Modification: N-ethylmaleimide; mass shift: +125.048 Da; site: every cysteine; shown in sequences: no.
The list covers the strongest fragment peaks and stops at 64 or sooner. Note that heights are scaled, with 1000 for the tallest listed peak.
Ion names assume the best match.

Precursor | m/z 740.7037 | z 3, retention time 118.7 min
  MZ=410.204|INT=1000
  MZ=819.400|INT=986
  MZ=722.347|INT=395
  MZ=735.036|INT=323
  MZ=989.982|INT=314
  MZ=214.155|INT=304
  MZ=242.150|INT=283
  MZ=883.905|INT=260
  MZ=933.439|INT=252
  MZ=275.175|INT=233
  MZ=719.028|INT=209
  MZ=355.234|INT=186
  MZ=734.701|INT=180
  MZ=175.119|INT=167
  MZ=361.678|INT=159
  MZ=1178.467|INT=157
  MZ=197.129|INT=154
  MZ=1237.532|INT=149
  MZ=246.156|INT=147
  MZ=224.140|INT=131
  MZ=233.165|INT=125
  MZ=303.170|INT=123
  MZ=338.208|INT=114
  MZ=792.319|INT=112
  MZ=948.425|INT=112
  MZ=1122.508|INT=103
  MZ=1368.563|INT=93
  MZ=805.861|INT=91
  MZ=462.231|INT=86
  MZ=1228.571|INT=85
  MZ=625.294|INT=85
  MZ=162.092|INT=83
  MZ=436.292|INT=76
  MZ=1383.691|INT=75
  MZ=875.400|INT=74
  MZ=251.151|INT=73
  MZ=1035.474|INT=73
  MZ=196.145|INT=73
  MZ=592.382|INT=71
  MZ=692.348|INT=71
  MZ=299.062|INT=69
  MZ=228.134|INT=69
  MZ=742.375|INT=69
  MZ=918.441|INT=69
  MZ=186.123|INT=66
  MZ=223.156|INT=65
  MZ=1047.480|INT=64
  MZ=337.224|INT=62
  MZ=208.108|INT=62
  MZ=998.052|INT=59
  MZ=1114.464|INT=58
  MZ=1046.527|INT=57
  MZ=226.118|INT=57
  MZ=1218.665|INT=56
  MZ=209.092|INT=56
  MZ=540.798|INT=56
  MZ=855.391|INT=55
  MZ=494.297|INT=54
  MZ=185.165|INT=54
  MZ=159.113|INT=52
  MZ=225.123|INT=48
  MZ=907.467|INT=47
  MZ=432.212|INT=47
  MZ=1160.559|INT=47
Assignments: 175.12 (y1), 214.16 (a2), 224.14 (b2-H2O), 225.12 (b2-NH3), 242.15 (b2), 246.16 (y2), 337.22 (b3-H2O), 338.21 (b3-NH3), 355.23 (b3), 361.68 (y6++), 410.20 (y7++), 436.29 (b4-H2O), 462.23 (y4), 494.30 (b5-NH3), 540.80 (b10-H2O++), 592.38 (b6-H2O), 625.29 (y5), 692.35 (b13-H2O++), 722.35 (y6), 734.70 (parent-H2O+++), 735.04 (parent-H2O+++ isotope), 805.86 (y14++), 819.40 (y7), 855.39 (y15++), 875.40 (y16-NH3++), 883.91 (y16++), 933.44 (y17++), 989.98 (y18++), 1035.47 (y9), 1046.53 (y19++), 1122.51 (y10), 1237.53 (y11), 1368.56 (y12), 1383.69 (b13-H2O)
Best candidate: QLIVGVNKMDSSEPPYSEAR, near certain, 99%
PTMs: none; Chemical formula: C95H154N26O33S; Precursor mass error: +0.0 ppm; Share of listed intensity explained: 72%; Bonds covered: 16 of 19; Protein match: Elongation factor 1-alpha 1 (eEF1alpha1, P08736); Location: 147-166; Organism: Drosophila melanogaster; Precursor neutral mass: 2219.089 Da

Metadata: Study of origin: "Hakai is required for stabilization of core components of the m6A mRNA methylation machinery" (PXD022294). Sample source (organism): Drosophila melanogaster. Sample details: strain: S2R+; material: cells; genotype: control knockdown (lacZ dsRNA). Digestion of the proteins employed trypsin. The measurements used Q Exactive Plus as the mass spectrometer and HCD for fragmentation.